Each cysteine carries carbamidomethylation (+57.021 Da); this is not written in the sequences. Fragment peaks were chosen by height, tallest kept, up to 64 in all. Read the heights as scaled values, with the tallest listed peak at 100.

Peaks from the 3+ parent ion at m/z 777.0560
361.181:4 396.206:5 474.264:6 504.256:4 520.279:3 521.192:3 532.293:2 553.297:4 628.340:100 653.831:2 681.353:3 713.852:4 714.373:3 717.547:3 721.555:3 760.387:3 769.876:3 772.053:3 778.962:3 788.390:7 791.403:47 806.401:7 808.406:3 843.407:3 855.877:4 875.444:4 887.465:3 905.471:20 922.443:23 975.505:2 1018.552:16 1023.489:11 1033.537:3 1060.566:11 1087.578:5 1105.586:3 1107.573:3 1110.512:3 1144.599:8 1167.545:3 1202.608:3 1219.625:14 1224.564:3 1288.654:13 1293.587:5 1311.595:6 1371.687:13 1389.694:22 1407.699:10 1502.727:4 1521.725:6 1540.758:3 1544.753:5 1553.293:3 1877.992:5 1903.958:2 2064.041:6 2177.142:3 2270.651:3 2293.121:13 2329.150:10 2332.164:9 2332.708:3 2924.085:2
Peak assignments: y3+ at 361.181, y7++ at 396.206, y4+ at 474.264, y6+ at 628.340, b15++ at 769.876, y7+ at 791.403, b15-NH3+ at 1521.725, precursor+ at 2329.150
Possible peptides: {"KDLFANTVLSGGSTM[Oxidation]YPGIADR": "low"}
Neutral mass: 2328.146 Da

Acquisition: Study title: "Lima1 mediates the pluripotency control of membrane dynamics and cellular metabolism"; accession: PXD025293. The sample derives from Mus musculus. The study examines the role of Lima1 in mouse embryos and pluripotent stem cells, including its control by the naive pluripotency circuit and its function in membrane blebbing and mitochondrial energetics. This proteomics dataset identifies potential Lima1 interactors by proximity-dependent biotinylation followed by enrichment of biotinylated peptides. Recorded for this sample: treatment: proximity-dependent biotinylation of Lima1 interactors; extract: anti-biotin antibody enrichment of biotinylated peptides. The peptides result from digestion with trypsin. MS used: timsTOF Pro. Multiply charged fragments may be listed at their singly charged m/z, since the data were charge-deconvoluted.